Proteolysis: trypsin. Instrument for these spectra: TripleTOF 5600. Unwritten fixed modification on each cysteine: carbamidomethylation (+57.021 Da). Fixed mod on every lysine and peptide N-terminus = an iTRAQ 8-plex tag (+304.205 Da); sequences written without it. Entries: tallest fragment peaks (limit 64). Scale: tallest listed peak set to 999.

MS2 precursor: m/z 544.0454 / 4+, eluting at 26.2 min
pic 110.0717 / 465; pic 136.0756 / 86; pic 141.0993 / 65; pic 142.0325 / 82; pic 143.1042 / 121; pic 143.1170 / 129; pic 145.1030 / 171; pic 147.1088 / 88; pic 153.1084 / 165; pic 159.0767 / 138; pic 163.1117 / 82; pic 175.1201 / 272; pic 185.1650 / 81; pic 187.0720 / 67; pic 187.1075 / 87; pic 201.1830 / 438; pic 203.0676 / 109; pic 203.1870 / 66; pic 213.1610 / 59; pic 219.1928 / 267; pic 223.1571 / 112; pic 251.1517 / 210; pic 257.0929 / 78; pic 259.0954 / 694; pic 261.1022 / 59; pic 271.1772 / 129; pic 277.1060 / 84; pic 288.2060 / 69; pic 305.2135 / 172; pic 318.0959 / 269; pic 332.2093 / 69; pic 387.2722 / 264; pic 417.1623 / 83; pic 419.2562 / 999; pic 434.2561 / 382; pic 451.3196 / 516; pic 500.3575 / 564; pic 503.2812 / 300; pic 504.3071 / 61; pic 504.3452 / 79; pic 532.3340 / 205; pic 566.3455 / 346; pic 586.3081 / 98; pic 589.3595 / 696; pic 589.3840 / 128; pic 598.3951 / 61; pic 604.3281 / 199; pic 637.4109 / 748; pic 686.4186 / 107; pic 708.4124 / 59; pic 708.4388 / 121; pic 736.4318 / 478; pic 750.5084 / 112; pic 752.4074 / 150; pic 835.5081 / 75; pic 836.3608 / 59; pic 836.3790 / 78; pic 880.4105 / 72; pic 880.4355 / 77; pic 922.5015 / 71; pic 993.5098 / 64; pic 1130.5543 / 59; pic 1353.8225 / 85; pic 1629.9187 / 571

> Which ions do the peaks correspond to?
y1 451.3196 | y2 566.3455 | y4 752.4074 | y6 922.5015 | b1 419.2562 | b2 532.3340 | b3 589.3595 | b4 736.4318 | b5 835.5081 | a2 504.3452 | a4 708.4388 | internal SDD 318.0959 | internal VSDD 417.1623 | cleaved tag 305.2135

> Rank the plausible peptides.
NIGFVSDDVGLDADK
Posterior probability: 99%
Competing matches: none

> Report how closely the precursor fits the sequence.
We calculate m/z 544.0454, so the error is 0.0 ppm.